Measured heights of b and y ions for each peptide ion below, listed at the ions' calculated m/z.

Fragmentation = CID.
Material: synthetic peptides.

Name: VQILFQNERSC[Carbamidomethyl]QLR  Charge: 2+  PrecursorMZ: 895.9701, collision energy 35
1691.865|1 "y13"
1616.821|60 "b13"
1563.806|1 "y12"
1503.737|28 "b12"
1450.722|3 "y11"
1375.679|11 "b11"
1337.638|8 "y10"
1215.648|16 "b10"
1190.569|4 "y9"
1128.616|42 "b9"
1062.511|10 "y8"
972.515|16 "b8"
948.468|6 "y7"
846.436|9 "y13^2"
843.472|4 "b7"
819.425|58 "y6"
782.407|24 "y12^2"
752.372|9 "b12^2"
729.429|11 "b6"
725.865|19 "y11^2"
688.343|3 "b11^2"
669.323|14 "y10^2"
663.324|100 "y5"
608.328|4 "b10^2"
601.371|12 "b5"
595.788|8 "y9^2"
576.292|25 "y4"
531.759|5 "y8^2"
454.302|13 "b4"
416.262|12 "y3"
341.218|42 "b3"
288.203|7 "y2"

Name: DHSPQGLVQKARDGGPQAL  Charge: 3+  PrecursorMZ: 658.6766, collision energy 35
1432.729|1 "b13"
1409.786|1 "y14"
1239.680|1 "y12"
1161.601|1 "b11"
1140.612|1 "y11"
1090.564|1 "b10"
1012.553|3 "y10"
962.469|2 "b9"
929.998|1 "y18^2"
921.964|5 "b18^2"
886.445|15 "b17^2"
884.458|6 "y9"
861.468|76 "y17^2"
834.410|6 "b8"
822.416|2 "b16^2"
817.952|100 "y16^2"
813.421|3 "y8"
773.890|3 "b15^2"
769.426|1 "y15^2"
745.379|2 "b14^2"
735.342|9 "b7"
716.868|16 "b13^2"
705.397|2 "y14^2"
622.258|3 "b6"
620.344|16 "y12^2"
581.304|3 "b11^2"
570.810|2 "y11^2"
565.237|2 "b5"
545.786|1 "b10^2"
542.293|6 "y6"
506.780|2 "y10^2"
485.272|1 "y5"
481.738|1 "b9^2"
442.733|1 "y9^2"
437.178|1 "b4"
428.250|3 "y4"
417.709|3 "b8^2"
407.214|1 "y8^2"
368.175|3 "b7^2"
340.125|8 "b3"
311.633|1 "b6^2"
283.122|1 "b5^2"
253.093|16 "b2"
203.139|1 "y2"

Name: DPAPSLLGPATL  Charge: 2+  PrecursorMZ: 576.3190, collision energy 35
1020.536|32 "b11"
939.551|1 "y10"
919.488|39 "b10"
868.514|12 "y9"
848.451|2 "b9"
771.461|2 "y8"
751.398|21 "b8"
694.377|100 "b7"
684.429|9 "y7"
581.293|5 "b6"
571.345|1 "y6"
468.209|7 "b5"
458.261|91 "y5"
401.239|29 "y4"
381.177|1 "b4"
304.187|4 "y3"
284.124|11 "b3"
233.150|14 "y2"
213.087|3 "b2"

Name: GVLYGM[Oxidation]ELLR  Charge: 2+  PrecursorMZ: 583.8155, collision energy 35
1010.534|7 "y8"
992.512|9 "b9"
897.450|45 "y7"
879.428|9 "b8"
766.344|2 "b7"
734.387|56 "y6"
677.365|6 "y5"
637.301|2 "b6"
555.305|1 "y9^2"
530.330|4 "y4"
505.771|100 "y8^2"
490.266|2 "b5"
449.229|13 "y7^2"
433.245|9 "b4"
401.287|3 "y3"
339.186|1 "y5^2"
288.203|10 "y2"
270.181|18 "b3"
175.119|3 "y1"

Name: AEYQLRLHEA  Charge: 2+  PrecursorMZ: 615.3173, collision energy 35
1158.590|1 "y9"
1029.548|8 "y8"
1011.537|23 "b8"
874.478|25 "b7"
866.484|10 "y7"
761.394|18 "b6"
738.426|20 "y6"
625.342|17 "y5"
605.293|5 "b5"
579.799|31 "y9^2"
570.793|100 "b9^2"
515.277|85 "y8^2"
506.272|53 "b8^2"
492.209|45 "b4"
469.241|9 "y4"
433.746|3 "y7^2"
381.201|3 "b6^2"
369.716|1 "y6^2"
364.150|3 "b3"
356.156|14 "y3"
313.174|1 "y5^2"
219.098|2 "y2"
201.087|13 "b2"

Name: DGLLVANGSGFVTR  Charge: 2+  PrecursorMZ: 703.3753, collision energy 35
1233.695|1 "y12"
1231.632|3 "b13"
1130.584|10 "b12"
1120.611|7 "y11"
1031.516|7 "b11"
1007.527|45 "y10"
908.458|100 "y9"
884.447|3 "b10"
837.421|41 "y8"
827.426|7 "b9"
740.394|4 "b8"
723.378|32 "y7"
683.372|9 "b7"
666.357|20 "y6"
645.862|1 "y13^2"
617.351|1 "y12^2"
579.325|19 "y5"
569.329|17 "b6"
560.809|17 "y11^2"
522.303|8 "y4"
504.267|1 "y10^2"
498.292|33 "b5"
454.733|2 "y9^2"
419.214|1 "y8^2"
399.224|27 "b4"
375.235|11 "y3"
362.193|1 "y7^2"
286.140|22 "b3"
276.167|9 "y2"

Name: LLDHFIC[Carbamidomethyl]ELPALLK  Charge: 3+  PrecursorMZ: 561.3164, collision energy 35
1309.661|1 "b11"
1203.681|1 "y10"
1141.571|3 "b9"
1056.612|1 "y9"
1028.487|13 "b8"
943.528|7 "y8"
899.444|2 "b7"
784.929|15 "y13^2"
783.497|24 "y7"
768.418|3 "b13^2"
739.414|16 "b6"
711.876|3 "b12^2"
670.873|2 "y11^2"
655.334|11 "b11^2"
654.455|18 "y6"
626.330|6 "b5"
619.816|2 "b10^2"
602.344|2 "y10^2"
541.371|100 "y5"
528.810|3 "y9^2"
514.747|40 "b8^2"
479.261|2 "b4"
472.268|21 "y8^2"
450.226|12 "b7^2"
444.318|3 "y4"
392.252|1 "y7^2"
373.281|2 "y3"
370.211|3 "b6^2"
342.202|1 "b3"
327.731|4 "y6^2"
313.668|1 "b5^2"
271.189|14 "y5^2"
260.197|2 "y2"
240.134|1 "b4^2"
227.175|3 "b2"
187.144|1 "y3^2"

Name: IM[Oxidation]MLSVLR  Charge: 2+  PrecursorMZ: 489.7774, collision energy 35
865.463|7 "y7"
804.436|1 "b7"
718.428|100 "y6"
691.352|1 "b6"
592.283|1 "b5"
587.388|22 "y5"
505.251|5 "b4"
474.303|21 "y4"
433.235|19 "y7^2"
392.167|16 "b3"
387.271|5 "y3"
294.197|1 "y5^2"
288.203|4 "y2"
261.127|25 "b2"
175.119|2 "y1"

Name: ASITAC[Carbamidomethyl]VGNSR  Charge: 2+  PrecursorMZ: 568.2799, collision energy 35
977.483|6 "y9"
961.441|7 "b10"
874.409|14 "b9"
864.399|79 "y8"
763.352|60 "y7"
760.366|10 "b8"
703.344|26 "b7"
692.314|99 "y6"
604.276|12 "b6"
532.284|42 "y5"
489.245|48 "y9^2"
444.245|25 "b5"
433.215|100 "y4"
432.703|10 "y8^2"
382.179|9 "y7^2"
376.194|28 "y3"
373.208|23 "b4"
346.661|3 "y6^2"
272.160|7 "b3"
262.151|14 "y2"
175.119|2 "y1"

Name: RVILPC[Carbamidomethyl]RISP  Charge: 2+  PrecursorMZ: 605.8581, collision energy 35
1095.646|2 "b9"
1054.608|16 "y9"
955.539|23 "y8"
895.529|4 "b7"
842.455|8 "y7"
739.428|13 "b6"
729.371|26 "y6"
632.318|4 "y5"
579.398|9 "b5"
548.326|100 "b9^2"
527.807|27 "y9^2"
504.810|36 "b8^2"
482.345|59 "b4"
478.273|9 "y8^2"
472.288|15 "y4"
448.268|60 "b7^2"
370.218|7 "b6^2"
369.261|4 "b3"
365.189|7 "y6^2"
316.663|2 "y5^2"
290.202|3 "b5^2"
203.103|7 "y2"

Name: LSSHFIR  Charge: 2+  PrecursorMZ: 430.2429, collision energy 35
746.394|19 "y6"
685.367|7 "b6"
659.362|47 "y5"
572.330|32 "y4"
572.283|32 "b5"
435.271|23 "y3"
425.214|1 "b4"
373.701|79 "y6^2"
343.187|1 "b6^2"
330.185|100 "y5^2"
288.203|13 "y2"
288.155|13 "b3"
286.669|44 "y4^2"
286.645|44 "b5^2"
213.111|1 "b4^2"
201.123|10 "b2"
175.119|11 "y1"